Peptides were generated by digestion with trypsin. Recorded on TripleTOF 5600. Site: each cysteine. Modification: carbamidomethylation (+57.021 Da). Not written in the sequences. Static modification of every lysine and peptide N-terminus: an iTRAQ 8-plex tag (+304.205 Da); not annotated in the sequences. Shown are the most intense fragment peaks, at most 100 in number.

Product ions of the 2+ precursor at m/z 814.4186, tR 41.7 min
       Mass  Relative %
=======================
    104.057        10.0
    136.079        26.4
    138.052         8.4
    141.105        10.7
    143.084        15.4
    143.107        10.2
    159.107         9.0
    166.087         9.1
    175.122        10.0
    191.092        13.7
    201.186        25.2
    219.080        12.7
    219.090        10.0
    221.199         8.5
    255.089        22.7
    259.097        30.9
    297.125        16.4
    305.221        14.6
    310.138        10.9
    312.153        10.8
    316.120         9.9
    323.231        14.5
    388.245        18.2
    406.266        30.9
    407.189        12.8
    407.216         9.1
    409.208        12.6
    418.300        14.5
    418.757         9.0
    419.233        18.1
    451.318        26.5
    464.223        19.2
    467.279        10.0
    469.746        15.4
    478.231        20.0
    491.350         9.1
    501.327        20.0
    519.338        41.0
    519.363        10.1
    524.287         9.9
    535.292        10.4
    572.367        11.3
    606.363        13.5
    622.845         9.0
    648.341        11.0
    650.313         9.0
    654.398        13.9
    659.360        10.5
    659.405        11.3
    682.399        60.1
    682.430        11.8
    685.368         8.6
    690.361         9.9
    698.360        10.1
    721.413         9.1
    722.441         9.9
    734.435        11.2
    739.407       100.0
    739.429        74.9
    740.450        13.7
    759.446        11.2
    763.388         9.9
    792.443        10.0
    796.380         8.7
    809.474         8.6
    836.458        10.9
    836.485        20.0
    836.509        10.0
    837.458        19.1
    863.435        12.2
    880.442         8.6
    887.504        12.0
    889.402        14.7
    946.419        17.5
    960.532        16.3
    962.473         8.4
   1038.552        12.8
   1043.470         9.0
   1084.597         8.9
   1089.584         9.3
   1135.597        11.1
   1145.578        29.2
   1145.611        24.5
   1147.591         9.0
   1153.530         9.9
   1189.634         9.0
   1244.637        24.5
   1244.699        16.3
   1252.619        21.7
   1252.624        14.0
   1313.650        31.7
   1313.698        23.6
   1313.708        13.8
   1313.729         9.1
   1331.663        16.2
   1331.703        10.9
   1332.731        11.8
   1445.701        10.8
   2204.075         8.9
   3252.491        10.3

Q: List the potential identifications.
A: TLYGPPPDVSMF
Match probability: 99%

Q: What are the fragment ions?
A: y1 = 166.087, y2 = 297.125, y8 = 889.402, y9 = 946.419, b1 = 406.266, b2 = 519.338, b3 = 682.399, b4 = 739.429, b5 = 836.485, b8 = 1145.611, b9 = 1244.699, b10 = 1331.703, b2-18 = 501.327, b4-18 = 721.413, b10-18 = 1313.708, a2 = 491.350, int(PPD) = 310.138, int(PDV) = 312.153, int(PPPD) = 407.189, int(PPDV) = 409.208